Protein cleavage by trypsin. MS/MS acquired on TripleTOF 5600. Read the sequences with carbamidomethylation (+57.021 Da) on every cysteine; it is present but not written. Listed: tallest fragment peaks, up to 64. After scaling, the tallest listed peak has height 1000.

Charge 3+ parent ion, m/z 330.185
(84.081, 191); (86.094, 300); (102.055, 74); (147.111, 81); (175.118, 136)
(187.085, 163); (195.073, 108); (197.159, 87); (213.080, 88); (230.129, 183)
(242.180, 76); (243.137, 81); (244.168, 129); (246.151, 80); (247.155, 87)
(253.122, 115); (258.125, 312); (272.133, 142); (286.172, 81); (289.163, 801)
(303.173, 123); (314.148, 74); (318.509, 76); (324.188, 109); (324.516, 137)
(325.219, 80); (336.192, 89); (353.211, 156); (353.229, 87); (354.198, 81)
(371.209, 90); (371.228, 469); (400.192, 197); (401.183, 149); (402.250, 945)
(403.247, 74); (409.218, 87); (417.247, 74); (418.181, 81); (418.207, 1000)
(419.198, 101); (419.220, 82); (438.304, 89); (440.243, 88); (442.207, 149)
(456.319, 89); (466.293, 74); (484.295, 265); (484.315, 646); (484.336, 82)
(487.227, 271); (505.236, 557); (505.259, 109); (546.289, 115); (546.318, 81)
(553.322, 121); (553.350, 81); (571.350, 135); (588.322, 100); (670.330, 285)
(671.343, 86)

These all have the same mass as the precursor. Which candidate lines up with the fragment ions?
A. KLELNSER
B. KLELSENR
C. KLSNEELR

The answer is KLELSENR, option B. b and y ions matched in the spectrum: 5 for A, 9 for B and 3 for C.

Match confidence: 98%
Fragment ions:
84.08: imm. K-NH3
86.09: imm. L/I
102.06: imm. E
175.12: y1
253.12: y4^2
272.13: y2-NH3
286.17: b5^2
289.16: y2
324.19: prec-H2O^3
324.52: prec-NH3^3
353.21: b3-H2O
354.20: b3-NH3
371.23: b3
400.19: y3-H2O
401.18: y3-NH3
418.21: y3
456.32: a4
466.29: b4-H2O
484.32: b4
487.23: y4-H2O
505.24: y4
571.35: b5